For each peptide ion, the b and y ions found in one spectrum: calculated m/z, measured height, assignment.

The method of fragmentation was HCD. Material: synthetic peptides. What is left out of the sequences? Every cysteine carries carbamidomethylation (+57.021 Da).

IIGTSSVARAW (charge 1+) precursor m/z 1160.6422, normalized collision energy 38
205.097 22 y1
227.175 89 b2
276.134 35 y2
284.197 45 b3
385.245 30 b4
503.272 47 y4
559.309 12 b6
602.341 19 y5
689.373 15 y6
776.405 29 y7
885.515 100 b9
934.474 9 y9
956.552 28 b10

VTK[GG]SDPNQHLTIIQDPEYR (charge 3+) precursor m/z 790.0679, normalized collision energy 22
201.123 8 b2
443.261 18 b3
530.293 9 b4
561.270 11 b9^2
564.278 49 y4
617.812 18 b10^2
645.320 28 b5
668.336 21 b11^2
679.305 20 y5
724.878 23 b12^2
807.363 23 y6
862.442 76 y14^2
902.963 33 b15^2
919.955 19 y15^2
920.447 44 y7
963.471 100 y16^2
1033.531 15 y8
1084.540 37 y17^2
1134.579 30 y9
1247.663 13 y10

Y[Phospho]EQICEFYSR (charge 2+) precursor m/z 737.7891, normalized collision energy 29
175.119 7 y1
262.151 16 y2
373.080 25 b2
425.214 22 y3
431.182 1 y6^2
501.138 29 b3
551.753 3 y8^2
572.283 23 y4
614.222 9 b4
701.325 27 y5
861.356 100 y6
974.440 48 y7
1102.499 23 y8

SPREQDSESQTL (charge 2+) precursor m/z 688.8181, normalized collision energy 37
132.102 26 y1
185.092 8 b2
233.150 60 y2
341.193 10 b3
357.164 12 b6^2
361.208 1 y3
400.680 13 b7^2
465.202 14 b8^2
470.236 11 b4
508.718 8 b9^2
572.747 1 b10^2
598.294 22 b5
623.271 2 b11^2
713.321 91 b6
800.353 37 b7
929.396 100 b8
1016.428 45 b9
1144.487 40 b10
1245.534 2 b11

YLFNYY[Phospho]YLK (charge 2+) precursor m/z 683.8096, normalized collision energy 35
147.113 39 y1
260.197 29 y2
277.155 88 b2
423.260 62 y3
538.266 4 b4
666.290 77 y4
701.329 2 b5
829.353 70 y5
943.396 78 y6
1090.464 100 y7
1203.549 12 y8

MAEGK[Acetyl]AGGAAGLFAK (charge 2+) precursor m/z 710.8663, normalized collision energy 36
147.113 23 y1
203.085 54 b2
218.150 28 y2
332.127 20 b3
365.218 54 y3
389.149 9 b4
478.302 11 y4
535.324 33 y5
606.361 29 y6
645.346 11 y14^2
677.398 13 y7
734.420 20 y8
791.441 93 y9
862.478 100 y10
1032.584 10 y11
1089.605 31 y12
1218.648 13 y13

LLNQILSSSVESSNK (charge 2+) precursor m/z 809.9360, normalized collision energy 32
147.113 3 y1
227.175 22 b2
261.156 7 y2
341.218 14 b3
348.188 8 y3
435.220 29 y4
469.277 34 b4
564.262 18 y5
582.361 12 b5
663.331 7 y6
695.445 2 b6
750.363 14 y7
837.395 24 y8
924.427 64 y9
1037.511 100 y10
1150.595 36 y11
1278.654 9 y12
1392.697 12 y13

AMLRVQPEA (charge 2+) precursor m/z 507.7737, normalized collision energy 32
203.085 28 b2
316.169 4 b3
444.209 33 y4
472.270 82 b4
543.277 5 y5
571.338 68 b5
699.378 26 y6
796.450 9 b7
812.462 100 y7
943.503 8 y8

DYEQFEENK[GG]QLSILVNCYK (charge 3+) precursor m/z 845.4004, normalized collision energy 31
147.113 7 y1
279.098 48 b2
310.176 10 y2
408.140 30 b3
470.207 27 y3
536.199 18 b4
584.250 68 y4
649.270 8 b9^2
683.318 74 y5
713.299 4 b10^2
740.403 7 y11^2
796.402 99 y6
812.310 9 b6
813.358 4 b12^2
909.486 42 y7
926.442 4 b14^2
941.352 6 b7
996.518 100 y8
1000.001 13 y15^2
1109.602 37 y9
1128.552 4 y17^2
1237.661 14 y10
1297.533 6 b9
1425.592 4 b10

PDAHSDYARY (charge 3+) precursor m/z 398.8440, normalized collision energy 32
182.081 17 y1
211.095 28 b4^2
213.087 11 b2
254.611 4 b5^2
284.124 5 b3
312.125 11 b6^2
338.182 13 y2
409.219 65 y3
421.183 13 b4
456.204 43 y7^2
491.723 5 y8^2
507.225 2 b9^2
549.236 16 y9^2
572.283 82 y4
623.242 5 b6
687.310 44 y5
774.342 100 y6
911.401 8 y7

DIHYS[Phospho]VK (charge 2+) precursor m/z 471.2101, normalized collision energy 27
147.113 75 y1
229.118 27 b2
246.181 30 y2
357.155 100 y5^2
366.177 73 b3
413.697 72 y6^2
529.241 8 b4
576.243 11 y4
713.302 50 y5

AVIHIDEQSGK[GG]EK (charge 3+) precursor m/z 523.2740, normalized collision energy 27
147.113 4 y1
171.113 22 b2
259.650 2 y3^2
276.155 8 y2
284.197 2 b3
288.161 3 y4^2
325.187 3 b6^2
331.677 13 y5^2
389.708 12 b7^2
395.706 3 y6^2
421.256 11 b4
453.738 12 b8^2
497.254 6 b9^2
517.741 1 y8^2
518.293 15 y3
534.340 10 b5
574.283 2 y9^2
575.315 56 y4
642.813 18 y10^2
646.833 1 b11^2
649.367 21 b6
662.347 100 y5
699.355 31 y11^2
711.355 1 b12^2
748.889 4 y12^2
778.409 36 b7
790.405 5 y6
906.468 12 b8
919.448 1 y7
1034.475 3 y8
1147.559 3 y9